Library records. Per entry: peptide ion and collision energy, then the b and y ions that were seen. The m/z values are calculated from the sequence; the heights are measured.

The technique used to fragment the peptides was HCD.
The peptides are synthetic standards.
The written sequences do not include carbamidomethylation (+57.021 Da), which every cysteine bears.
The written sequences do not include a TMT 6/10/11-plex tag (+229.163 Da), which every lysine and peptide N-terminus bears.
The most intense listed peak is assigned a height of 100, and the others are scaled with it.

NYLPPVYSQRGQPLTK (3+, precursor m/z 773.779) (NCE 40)
344.213 59 b1+
376.276 40 y1+
477.323 20 y2+
507.276 100 b2+
514.824 2 y7++
578.854 2 y8++
590.407 5 y3+
620.361 81 b3+
622.370 2 y9++
687.460 42 y4+
703.901 5 y10++
717.413 5 b4+
724.398 2 b10++
753.435 3 y11++
801.962 17 y12++
850.488 79 y13++
872.540 12 y6+
907.030 6 y14++
913.534 10 b6+
922.007 2 b14++
988.562 5 y15++
1076.598 4 b7+
1243.732 3 y9+
1291.688 2 b9+
1406.795 3 y10+
1447.790 3 b10+
1602.917 6 y12+
1699.969 11 y13+

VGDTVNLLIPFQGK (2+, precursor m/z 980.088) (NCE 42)
329.239 31 b1+
376.276 22 y1+
386.260 11 b2+
433.297 47 y2+
501.287 100 b3+
561.356 26 y3+
602.335 37 b4+
701.403 22 b5+
708.424 9 y4+
787.461 13 y12++
805.477 90 y5+
815.446 77 b6+
918.561 9 y6+
928.530 51 b7+
1031.645 3 y7+
1041.614 29 b8+
1144.729 1 y8+
1154.698 6 b9+

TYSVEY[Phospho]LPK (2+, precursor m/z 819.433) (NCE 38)
331.218 28 b1+
376.276 14 y1+
473.328 100 y2+
494.281 18 b2+
581.313 26 b3+
586.413 14 y3+
680.382 16 b4+
809.424 29 b5+
829.442 8 y4+
958.485 4 y5+
1052.454 21 b6+
1057.553 4 y6+
1144.585 6 y7+
1165.538 15 b7+
1262.591 1 b8+
1307.649 3 y8+

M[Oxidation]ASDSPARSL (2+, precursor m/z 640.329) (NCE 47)
132.102 5 y1+
219.134 9 y2+
375.235 5 y3+
446.272 2 y4+
448.243 3 b2+
543.325 21 y5+
630.357 100 y6+
650.302 7 b4+
737.334 7 b5+
745.384 9 y7+
832.416 9 y8+
903.453 21 y9+
1061.525 13 b8+